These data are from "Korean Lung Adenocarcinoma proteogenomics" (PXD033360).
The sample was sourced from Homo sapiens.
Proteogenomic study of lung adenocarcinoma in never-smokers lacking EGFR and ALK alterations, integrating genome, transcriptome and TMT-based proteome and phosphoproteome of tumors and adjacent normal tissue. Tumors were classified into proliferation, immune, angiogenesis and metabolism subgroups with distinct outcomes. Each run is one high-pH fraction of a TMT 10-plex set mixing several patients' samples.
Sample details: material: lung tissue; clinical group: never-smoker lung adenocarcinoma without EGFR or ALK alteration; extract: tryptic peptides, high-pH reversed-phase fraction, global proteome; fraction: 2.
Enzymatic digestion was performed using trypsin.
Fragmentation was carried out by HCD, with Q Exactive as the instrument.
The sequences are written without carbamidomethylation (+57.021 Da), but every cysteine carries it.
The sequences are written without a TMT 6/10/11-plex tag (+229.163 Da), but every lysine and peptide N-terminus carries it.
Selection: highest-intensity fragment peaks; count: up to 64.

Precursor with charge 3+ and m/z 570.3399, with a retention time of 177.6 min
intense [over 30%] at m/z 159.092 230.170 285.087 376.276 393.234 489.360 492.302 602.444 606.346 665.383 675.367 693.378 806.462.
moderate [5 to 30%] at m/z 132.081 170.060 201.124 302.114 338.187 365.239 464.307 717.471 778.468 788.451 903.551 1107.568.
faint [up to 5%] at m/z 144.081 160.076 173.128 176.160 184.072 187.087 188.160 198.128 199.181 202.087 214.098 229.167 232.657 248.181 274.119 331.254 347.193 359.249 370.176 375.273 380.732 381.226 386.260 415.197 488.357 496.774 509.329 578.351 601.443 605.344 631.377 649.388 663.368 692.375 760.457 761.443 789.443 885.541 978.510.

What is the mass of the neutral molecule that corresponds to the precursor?
1707.998 Da, found by subtracting 1.00728 from the m/z and multiplying the difference by 3.

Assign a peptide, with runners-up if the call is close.
YVNSIWDLLK (confidence 99%)

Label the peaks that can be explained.
| m/z | ion |
|---|---|
| 159.092 | imm. W |
| 173.128 | internal SI-CO |
| 201.124 | internal SI |
| 230.170 | tag ion |
| 274.119 | internal WD-CO |
| 302.114 | internal WD |
| 359.249 | y1-NH3 |
| 365.239 | a1 |
| 376.276 | y1 |
| 393.234 | b1 |
| 415.197 | internal IWD |
| 464.307 | a2 |
| 489.360 | y2 |
| 492.302 | b2 |
| 578.351 | a3 |
| 602.444 | y3 |
| 606.346 | b3 |
| 665.383 | a4 |
| 675.367 | b4-H2O |
| 693.378 | b4 |
| 717.471 | y4 |
| 778.468 | a5 |
| 788.451 | b5-H2O |
| 789.443 | b5-NH3 |
| 806.462 | b5 |
| 885.541 | y5-H2O |
| 903.551 | y5 |
| 1107.568 | b7 |

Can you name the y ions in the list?
y1, y2, y3, y4 and y5.